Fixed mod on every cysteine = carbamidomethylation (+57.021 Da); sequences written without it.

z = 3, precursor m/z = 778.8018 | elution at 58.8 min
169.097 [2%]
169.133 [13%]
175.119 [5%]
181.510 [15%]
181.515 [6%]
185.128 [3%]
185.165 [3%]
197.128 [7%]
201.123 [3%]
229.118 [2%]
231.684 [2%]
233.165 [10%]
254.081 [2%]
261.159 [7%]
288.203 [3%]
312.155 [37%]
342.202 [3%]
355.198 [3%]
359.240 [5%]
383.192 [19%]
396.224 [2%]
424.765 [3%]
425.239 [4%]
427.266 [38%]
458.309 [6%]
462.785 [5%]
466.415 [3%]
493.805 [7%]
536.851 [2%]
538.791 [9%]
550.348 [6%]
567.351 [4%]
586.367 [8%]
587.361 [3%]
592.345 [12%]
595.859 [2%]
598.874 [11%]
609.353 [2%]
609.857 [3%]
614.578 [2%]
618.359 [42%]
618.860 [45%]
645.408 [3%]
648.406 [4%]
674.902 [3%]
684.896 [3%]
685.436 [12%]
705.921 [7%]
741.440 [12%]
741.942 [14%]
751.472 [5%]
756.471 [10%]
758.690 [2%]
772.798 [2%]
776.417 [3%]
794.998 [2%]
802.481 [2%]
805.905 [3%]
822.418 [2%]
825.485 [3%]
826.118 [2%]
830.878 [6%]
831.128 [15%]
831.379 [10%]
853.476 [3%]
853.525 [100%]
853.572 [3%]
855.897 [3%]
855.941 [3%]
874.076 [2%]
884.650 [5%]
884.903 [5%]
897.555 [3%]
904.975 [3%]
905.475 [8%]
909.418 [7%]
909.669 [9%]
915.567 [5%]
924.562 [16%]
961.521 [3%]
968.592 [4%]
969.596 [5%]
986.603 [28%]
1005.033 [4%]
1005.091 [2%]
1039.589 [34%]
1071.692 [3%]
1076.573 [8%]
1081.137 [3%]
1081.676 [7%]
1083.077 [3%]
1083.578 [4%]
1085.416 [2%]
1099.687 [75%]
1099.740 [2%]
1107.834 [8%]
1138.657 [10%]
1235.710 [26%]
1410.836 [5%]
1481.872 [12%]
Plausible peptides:
1) EVLLHPLLALPVDAPAVQVALR [secure, 99%]
Explained intensity: 76% | Cleavages seen: 18 of 21 | Taxon: Chlamydomonas reinhardtii | Neutral mass: 2333.384 Da | Order not shown by the fragments: E1-V2, L4-H5, P6-L7
Fragment annotation: y1 (175.119) | y2 (288.203) | y3 (359.240) | y4 (458.309) | y5 (586.367) | y6 (685.436) | y7 (756.471) | y8 (853.525) | y8++ (427.266) | y9 (924.562) | y9++ (462.785) | y10 (1039.589) | y11 (1138.657) | y12 (1235.710) | y12++ (618.359) | y13++ (674.902) | b2 (229.118) | b3 (342.202) | b5 (592.345) | b7 (802.481) | b8 (915.567) | b9 (986.603) | b9++ (493.805) | b10 (1099.687) | b10++ (550.348) | b11++ (598.874) | b12++ (648.406) | b13 (1410.836) | b13++ (705.921) | b14 (1481.872) | b14++ (741.440) | b16++ (825.485) | y12-H2O++ (609.353) | b8-H2O (897.555) | b9-H2O (968.592) | b10-H2O (1081.676) | a2 (201.123) | a10 (1071.692) | prec-H2O+++ (772.798) | internal-AP (169.097) | internal-PV-CO (169.133) | internal-LA (185.128) | internal-PV (197.128) | internal-PVD (312.155) | internal-PVDA (383.192) | internal-PAVQ (396.224) | internal-LPVD (425.239) | y12-H2O++ 13C (609.857) | y12++ 13C (618.860) | b14++ 13C (741.942) | b9-H2O 13C (969.596)

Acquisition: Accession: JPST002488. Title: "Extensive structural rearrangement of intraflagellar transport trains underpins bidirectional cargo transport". Sample origin: Chlamydomonas reinhardtii. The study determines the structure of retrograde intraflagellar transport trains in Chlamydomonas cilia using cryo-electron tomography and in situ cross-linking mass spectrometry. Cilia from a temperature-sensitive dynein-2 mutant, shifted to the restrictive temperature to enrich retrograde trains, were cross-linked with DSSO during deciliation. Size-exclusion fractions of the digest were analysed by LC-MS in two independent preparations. Protease used: trypsin. Data acquired on Orbitrap Eclipse.